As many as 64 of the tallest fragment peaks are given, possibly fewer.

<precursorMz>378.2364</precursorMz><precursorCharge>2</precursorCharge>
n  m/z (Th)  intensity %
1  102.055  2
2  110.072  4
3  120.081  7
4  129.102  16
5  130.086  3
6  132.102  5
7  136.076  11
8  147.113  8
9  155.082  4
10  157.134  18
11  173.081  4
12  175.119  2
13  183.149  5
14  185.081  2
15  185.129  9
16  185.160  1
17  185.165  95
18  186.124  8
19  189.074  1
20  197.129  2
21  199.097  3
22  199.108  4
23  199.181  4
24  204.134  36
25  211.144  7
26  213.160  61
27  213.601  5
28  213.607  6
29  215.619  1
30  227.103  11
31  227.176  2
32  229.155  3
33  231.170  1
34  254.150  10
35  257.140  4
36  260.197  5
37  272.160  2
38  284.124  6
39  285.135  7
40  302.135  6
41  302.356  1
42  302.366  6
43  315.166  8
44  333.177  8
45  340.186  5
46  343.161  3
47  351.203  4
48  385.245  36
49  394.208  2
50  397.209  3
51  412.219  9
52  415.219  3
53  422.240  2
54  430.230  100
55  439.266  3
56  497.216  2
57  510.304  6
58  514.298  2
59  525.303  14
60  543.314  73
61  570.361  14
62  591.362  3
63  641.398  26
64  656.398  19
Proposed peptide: VLLPEGK, secure, 99%
Calculated monoisotopic mass: 754.4589 Da | Precursor mass error: -0.9 ppm | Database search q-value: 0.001 | Neutral mass: 754.458 Da
Peak identities: {"147.113": "y1", "204.134": "y2", "333.177": "y3", "430.230": "y4", "215.619": "y4++", "543.314": "y5", "272.160": "y5++", "656.398": "y6", "213.160": "b2", "129.102": "y1-H2O", "130.086": "y1-NH3", "186.124": "y2-H2O", "315.166": "y3-H2O", "412.219": "y4-H2O", "525.303": "y5-H2O", "185.165": "a2", "183.149": "internal LP-CO", "199.108": "internal PE-CO", "199.181": "internal LL-CO", "211.144": "internal LP", "227.103": "internal PE", "227.176": "internal LL", "284.124": "internal PEG", "340.186": "internal LPE", "397.209": "internal LPEG", "102.055": "immonium E"}

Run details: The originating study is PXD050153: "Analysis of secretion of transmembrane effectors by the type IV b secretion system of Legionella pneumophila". Taxon: Legionella pneumophila. The sample was digested using trypsin. Spectra were recorded on Q Exactive using HCD fragmentation.